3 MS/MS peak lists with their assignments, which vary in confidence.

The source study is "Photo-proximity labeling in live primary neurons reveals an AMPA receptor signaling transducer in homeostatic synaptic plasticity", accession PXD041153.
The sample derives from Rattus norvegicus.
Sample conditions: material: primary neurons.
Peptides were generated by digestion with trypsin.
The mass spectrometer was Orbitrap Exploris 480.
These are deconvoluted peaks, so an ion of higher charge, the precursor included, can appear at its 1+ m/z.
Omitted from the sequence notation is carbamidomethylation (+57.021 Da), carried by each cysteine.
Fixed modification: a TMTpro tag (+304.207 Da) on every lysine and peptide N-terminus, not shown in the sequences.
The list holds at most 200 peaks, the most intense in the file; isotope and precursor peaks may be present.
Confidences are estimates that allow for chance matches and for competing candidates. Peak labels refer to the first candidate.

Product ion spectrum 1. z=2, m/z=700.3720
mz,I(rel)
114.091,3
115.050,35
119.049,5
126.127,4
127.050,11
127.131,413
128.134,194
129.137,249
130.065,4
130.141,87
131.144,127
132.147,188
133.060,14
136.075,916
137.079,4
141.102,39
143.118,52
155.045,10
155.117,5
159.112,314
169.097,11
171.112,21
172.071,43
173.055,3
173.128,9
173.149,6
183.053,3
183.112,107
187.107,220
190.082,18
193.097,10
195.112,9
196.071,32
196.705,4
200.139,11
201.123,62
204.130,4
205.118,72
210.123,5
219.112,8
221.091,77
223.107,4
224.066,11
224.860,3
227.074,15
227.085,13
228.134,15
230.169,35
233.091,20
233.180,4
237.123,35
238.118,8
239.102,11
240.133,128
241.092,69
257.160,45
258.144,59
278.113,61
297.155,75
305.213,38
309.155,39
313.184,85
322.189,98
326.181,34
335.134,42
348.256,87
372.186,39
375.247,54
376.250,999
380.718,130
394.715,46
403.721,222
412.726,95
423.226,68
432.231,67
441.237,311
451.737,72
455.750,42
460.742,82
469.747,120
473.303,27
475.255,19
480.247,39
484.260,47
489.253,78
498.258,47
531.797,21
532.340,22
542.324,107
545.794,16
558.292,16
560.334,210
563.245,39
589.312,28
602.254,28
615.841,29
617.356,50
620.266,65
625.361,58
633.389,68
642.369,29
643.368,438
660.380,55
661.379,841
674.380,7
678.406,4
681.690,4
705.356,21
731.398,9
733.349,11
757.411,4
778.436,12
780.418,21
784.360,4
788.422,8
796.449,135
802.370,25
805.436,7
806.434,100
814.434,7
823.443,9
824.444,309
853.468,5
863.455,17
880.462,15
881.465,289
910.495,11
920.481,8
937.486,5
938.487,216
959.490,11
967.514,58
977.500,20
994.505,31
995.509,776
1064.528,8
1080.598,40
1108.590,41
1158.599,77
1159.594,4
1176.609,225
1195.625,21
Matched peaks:
internal GG 115.05
reporter 126.13
reporter 127.13
reporter 128.13
reporter 129.14
reporter 130.14
reporter 131.14
reporter 132.15
imm(Y) 136.08
imm(Y) iso1 137.08
internal GL-CO 143.12
internal GL 171.11
internal GGG 172.07
internal LS-CO 173.13
internal LS-H2O 183.11
y(2)-H2O 187.11
internal YG-CO 193.10
internal LS 201.12
y(2) 205.12
internal YG 221.09
internal GGL 228.13
internal GLS-H2O 240.13
internal GLS 258.14
internal YGG 278.11
tag ion 305.21
internal YGGG 335.13
a(1) 348.26
b(1) 376.25
b(2) 473.30
a(3) 532.34
b(3)-H2O 542.32
y(7)-H2O 558.29
b(3) 560.33
internal PSTYGG 563.25
a(4) 633.39
b(4)-H2O 643.37
b(4) 661.38
a(5) 796.45
b(5)-H2O 806.43
b(5) 824.44
a(6) 853.47
b(6)-H2O 863.46
b(6) 881.47
a(7) 910.50
b(7)-H2O 920.48
b(7) 938.49
a(8) 967.51
b(8)-H2O 977.50
b(8) 995.51
a(9) 1080.60
b(9) 1108.59
b(10) 1195.63
Putative IDs:
1. APSTYGGGLSVS	99%
Bonds covered: 10 of 11 | Residues the ladder does not order: V11-S12

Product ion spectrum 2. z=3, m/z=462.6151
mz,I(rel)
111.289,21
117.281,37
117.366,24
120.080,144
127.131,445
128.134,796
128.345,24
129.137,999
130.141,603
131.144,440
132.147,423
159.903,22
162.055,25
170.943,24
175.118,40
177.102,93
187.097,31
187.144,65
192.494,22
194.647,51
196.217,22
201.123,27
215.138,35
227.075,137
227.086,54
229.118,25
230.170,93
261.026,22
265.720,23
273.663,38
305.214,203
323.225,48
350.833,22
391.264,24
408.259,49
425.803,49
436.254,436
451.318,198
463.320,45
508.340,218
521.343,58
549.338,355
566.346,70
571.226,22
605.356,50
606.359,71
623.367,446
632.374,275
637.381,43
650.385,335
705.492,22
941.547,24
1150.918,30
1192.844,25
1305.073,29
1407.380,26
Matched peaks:
reporter 127.13
reporter 128.13
reporter 129.14
reporter 130.14
reporter 131.14
reporter 132.15
internal IT-CO 187.14
internal ID-CO 201.12
internal IT 215.14
internal ID 229.12
tag ion 305.21
a(1) 408.26
b(1) 436.25
y(1) 451.32
y(2) 508.34
a(2) 521.34
b(2) 549.34
y(3)-H2O 605.36
y(3) 623.37
b(3)-H2O 632.37
b(3) 650.39
Putative IDs:
1. MITIDGK	90%
Bonds covered: 6 of 6 | Residues the ladder does not order: none

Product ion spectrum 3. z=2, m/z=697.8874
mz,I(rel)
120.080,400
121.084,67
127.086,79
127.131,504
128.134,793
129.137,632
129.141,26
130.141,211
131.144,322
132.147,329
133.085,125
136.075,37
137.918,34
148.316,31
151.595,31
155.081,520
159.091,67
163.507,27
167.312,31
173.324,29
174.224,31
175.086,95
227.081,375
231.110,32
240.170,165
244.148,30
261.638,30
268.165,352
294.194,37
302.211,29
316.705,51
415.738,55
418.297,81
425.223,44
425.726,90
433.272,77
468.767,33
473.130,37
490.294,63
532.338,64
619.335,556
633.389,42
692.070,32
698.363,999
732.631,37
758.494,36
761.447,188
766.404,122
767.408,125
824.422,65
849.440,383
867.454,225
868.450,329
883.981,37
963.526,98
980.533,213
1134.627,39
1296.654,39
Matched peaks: no ion series assigned
Putative IDs: none found